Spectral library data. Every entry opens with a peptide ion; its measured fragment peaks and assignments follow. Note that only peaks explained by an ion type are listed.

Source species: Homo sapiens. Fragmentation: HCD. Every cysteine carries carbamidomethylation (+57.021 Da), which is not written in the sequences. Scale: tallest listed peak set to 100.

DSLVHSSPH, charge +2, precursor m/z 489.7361
[156.078]=85 "y1"|[173.130]=21 "internal SL-28"|[175.072]=16 "a2"|[185.056]=4 "b2-18"|
[185.093]=4 "internal SP"|[185.166]=6 "internal LV-28"|[201.125]=5 "internal SL"|[203.068]=25 "b2"|
[213.161]=8 "internal LV"|[235.120]=24 "y2-18"|[237.136]=4 "internal VH"|[253.131]=58 "y2"|
[273.627]=5 "y5-18^2"|[282.631]=49 "y5^2"|[288.158]=4 "a3"|[298.142]=73 "b3-18"|
[312.131]=8 "internal HSS"|[316.151]=45 "b3"|[323.159]=5 "y6-18^2"|[332.165]=25 "y6^2"|
[340.163]=19 "y3"|[388.708]=8 "y7^2"|[409.184]=9 "y4-18"|[427.196]=54 "y4"|
[432.226]=7 "y8^2"|[546.246]=19 "y5-18"|[552.277]=7 "b5"|[564.256]=100 "y5"|
[663.326]=41 "y6"|[708.340]=16 "b7-18"|[726.345]=6 "b7"|[776.406]=8 "y7"
Chance of being right: 0.99

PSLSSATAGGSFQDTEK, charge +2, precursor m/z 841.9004
[120.081]=20 "F immonium"|[129.103]=26 "y1-18"|[130.087]=8 "y1-17"|[147.113]=23 "y1"|
[157.097]=26 "a2"|[167.082]=53 "b2-18"|[173.128]=11 "internal SL-28"|[185.092]=64 "b2"|
[201.124]=20 "internal SL"|[276.157]=6 "y2"|[280.166]=46 "b3-18"|[288.156]=7 "internal SLS"|
[298.175]=19 "b3"|[347.157]=6 "internal SSAT"|[367.198]=24 "b4-18"|[377.201]=18 "y3"|
[385.209]=32 "b4"|[454.230]=22 "b5-18"|[492.233]=16 "y4"|[525.271]=20 "b6-18"|
[543.273]=7 "b6"|[620.288]=10 "y5"|[626.315]=10 "b7-18"|[697.348]=6 "b8-18"|
[715.358]=8 "b8"|[767.358]=9 "y6"|[832.885]=23 "prec-18^2"|[854.382]=9 "y7"|
[911.405]=30 "y8"|[968.430]=100 "y9"|[1039.468]=62 "y10"|[1140.517]=78 "y11"|
[1211.552]=36 "y12"|[1298.575]=37 "y13"|[1385.619]=46 "y14"|[1585.736]=9 "y16"
Chance of being right: 0.99

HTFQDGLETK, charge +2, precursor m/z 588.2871
[110.071]=75 "H immonium"|[129.102]=14 "y1-18"|[130.086]=9 "y1-17"|[147.112]=15 "y1"|
[211.119]=8 "a2"|[221.102]=4 "b2-18"|[230.150]=10 "y2-18"|[239.113]=47 "b2"|
[248.160]=45 "y2"|[359.192]=11 "y3-18"|[377.203]=8 "y3"|[496.231]=2 "b4-18"|
[514.239]=3 "b4"|[547.308]=24 "y5"|[579.282]=100 "prec-18^2"|[611.258]=7 "b5-18"|
[629.266]=11 "b5"|[662.331]=11 "y6"|[668.278]=5 "b6-18"|[686.287]=8 "b6"|
[771.375]=3 "a7"|[772.382]=5 "y7-18"|[773.362]=6 "y7-17"|[781.359]=10 "b7-18"|
[790.396]=6 "y7"|[799.372]=12 "b7"|[900.425]=3 "a8"|[910.403]=16 "b8-18"|
[919.445]=3 "y8-18"|[928.413]=21 "b8"|[937.460]=47 "y8"|[1011.445]=7 "b9-18"|
[1020.495]=3 "y9-18"|[1029.466]=4 "b9"|[1030.470]=4 "b9 isotope"|[1038.507]=41 "y9"
Chance of being right: 0.99

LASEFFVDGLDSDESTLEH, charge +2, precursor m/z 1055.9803
[110.072]=10 "H immonium"|[120.082]=10 "F immonium"|[156.077]=30 "y1"|[185.129]=24 "b2"|
[217.082]=13 "internal SE"|[267.110]=6 "y2-18"|[272.161]=10 "b3"|[277.119]=24 "internal EF"|
[285.121]=11 "y2"|[295.144]=10 "internal FF"|[346.140]=9 "internal SEF-18"|[364.151]=40 "internal SEF"|
[383.194]=15 "b4-18"|[398.203]=8 "y3"|[401.210]=9 "b4"|[435.187]=12 "internal ASEF"|
[499.251]=8 "y4"|[511.220]=11 "internal SEFF"|[520.278]=15 "a5"|[530.265]=9 "b5-18"|
[548.269]=13 "b5"|[586.291]=12 "y5"|[677.330]=12 "b6-18"|[695.341]=14 "b6"|
[697.308]=7 "y6-18"|[715.328]=12 "y6"|[776.409]=10 "b7-18"|[917.398]=48 "y8"|
[1032.414]=77 "y9"|[1145.494]=14 "y10"|[1202.532]=55 "y11"|[1317.556]=100 "y12"|
[1416.628]=53 "y13"|[1563.695]=46 "y14"
Chance of being right: 0.99